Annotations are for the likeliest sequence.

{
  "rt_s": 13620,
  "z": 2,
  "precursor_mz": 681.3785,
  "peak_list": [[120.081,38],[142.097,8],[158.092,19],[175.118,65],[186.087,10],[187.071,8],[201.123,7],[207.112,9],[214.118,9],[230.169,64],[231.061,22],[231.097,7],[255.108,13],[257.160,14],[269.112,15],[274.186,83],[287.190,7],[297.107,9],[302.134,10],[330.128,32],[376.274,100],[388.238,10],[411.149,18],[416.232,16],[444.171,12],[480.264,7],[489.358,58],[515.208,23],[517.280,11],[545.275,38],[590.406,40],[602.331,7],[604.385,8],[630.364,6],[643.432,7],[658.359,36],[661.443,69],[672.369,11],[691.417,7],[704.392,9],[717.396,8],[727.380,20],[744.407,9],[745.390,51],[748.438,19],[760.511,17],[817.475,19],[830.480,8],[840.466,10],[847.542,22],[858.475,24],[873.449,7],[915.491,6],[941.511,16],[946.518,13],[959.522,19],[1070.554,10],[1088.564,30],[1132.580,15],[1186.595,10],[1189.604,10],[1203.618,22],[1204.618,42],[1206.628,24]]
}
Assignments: y1 +R 175.118; y2 +V 274.186; y6 704.392; y7 +L 817.475; y8 +E 946.518; b1 +[TMT6plex]-G 287.190; b2 +E 416.232; b3 +E 545.275; b4 +L 658.359; b5 +S 745.390; b6 +L 858.475; b7 +T 959.522; b8 +E 1088.564; y1-NH3 158.092; y2-NH3 257.160; b5-H2O 727.380; b6-H2O 840.466; b7-H2O 941.511; b8-H2O 1070.554; a2 388.238; a3 517.280; a4 630.364; a5 717.396; a6 830.480; precursor-H2O++ 672.369; intact tag 230.169
Call: [TMT6plex]-GEELSLTEVR
Estimated confidence: near certain
PTMs: a TMT 6/10/11-plex tag on the N-terminus; Elemental formula: C55[13C]4H101N14[15N]O21; Mass error: +1.7 ppm; Protein: Uncharacterized protein (CHLRE_09g392282v5, A0A2K3DE97); Species: Chlamydomonas reinhardtii; Neutral mass: 1360.742 Da; Stretches of unproven order: none

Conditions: Sample from Chlamydomonas reinhardtii. Digestion of the proteins employed trypsin. Fragmented by HCD.